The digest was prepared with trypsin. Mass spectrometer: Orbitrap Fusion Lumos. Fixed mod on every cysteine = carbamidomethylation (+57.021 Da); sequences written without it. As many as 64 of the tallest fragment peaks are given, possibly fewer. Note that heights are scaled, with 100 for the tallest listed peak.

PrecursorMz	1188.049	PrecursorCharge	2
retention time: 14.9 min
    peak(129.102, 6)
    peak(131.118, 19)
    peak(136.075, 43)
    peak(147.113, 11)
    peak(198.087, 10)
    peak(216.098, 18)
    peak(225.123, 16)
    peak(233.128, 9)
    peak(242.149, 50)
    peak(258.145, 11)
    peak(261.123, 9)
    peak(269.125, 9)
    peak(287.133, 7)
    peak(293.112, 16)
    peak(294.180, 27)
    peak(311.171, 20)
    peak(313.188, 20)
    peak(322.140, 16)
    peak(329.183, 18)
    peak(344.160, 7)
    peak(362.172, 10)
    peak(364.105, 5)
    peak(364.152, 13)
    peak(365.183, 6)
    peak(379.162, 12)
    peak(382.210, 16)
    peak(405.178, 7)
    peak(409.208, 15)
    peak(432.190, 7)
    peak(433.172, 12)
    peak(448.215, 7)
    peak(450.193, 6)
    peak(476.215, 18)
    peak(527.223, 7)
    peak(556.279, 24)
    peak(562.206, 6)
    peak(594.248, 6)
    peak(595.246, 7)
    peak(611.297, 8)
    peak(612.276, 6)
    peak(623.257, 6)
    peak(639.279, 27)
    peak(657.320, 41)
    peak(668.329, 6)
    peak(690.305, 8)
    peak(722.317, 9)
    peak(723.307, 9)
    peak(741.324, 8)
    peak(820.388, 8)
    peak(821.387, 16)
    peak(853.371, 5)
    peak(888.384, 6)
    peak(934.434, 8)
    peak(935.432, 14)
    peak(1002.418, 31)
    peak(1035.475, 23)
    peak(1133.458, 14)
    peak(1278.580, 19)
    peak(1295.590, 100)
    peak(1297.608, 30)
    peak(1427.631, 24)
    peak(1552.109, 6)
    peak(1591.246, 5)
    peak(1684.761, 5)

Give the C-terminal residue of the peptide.
Lysine [K].

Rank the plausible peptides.
LQSAYESGLMPYTNYTFDFK
Match confidence: firm, 99%

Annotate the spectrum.
y1-H2O at 129.102; imm Y at 136.075; y1 at 147.113; QS-H2O internal at 198.087; QS internal at 216.098; b2-NH3 at 225.123; PY-CO internal at 233.128; b2 at 242.149; SGL internal at 258.145; PY internal at 261.123; QSA-H2O internal at 269.125; QSA internal at 287.133; YE internal at 293.112; y2 at 294.180; b3-H2O at 311.171; SAY internal at 322.140; b3 at 329.183; PYT-H2O internal at 344.160; PYT internal at 362.172; AYE internal at 364.152; YTN internal at 379.162; b4-H2O at 382.210; y3 at 409.208; PYTN internal at 476.215; y4 at 556.279; PYTNY internal at 639.279; y5 at 657.320; y6 at 820.388; y7 at 934.434; y8 at 1035.475; y10-NH3 at 1278.580; y10 at 1295.590

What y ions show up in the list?
y1, y2, y3, y4, y5, y6, y7, y8 and y10.

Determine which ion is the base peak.
The peak at m/z 1295.590 comes from y10, that is, the last 10 residues (PYTNYTFDFK), charge 1+.

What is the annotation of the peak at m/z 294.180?
The peak at m/z 294.180 belongs to y2, i.e. the last 2 residues (FK), charge 1+.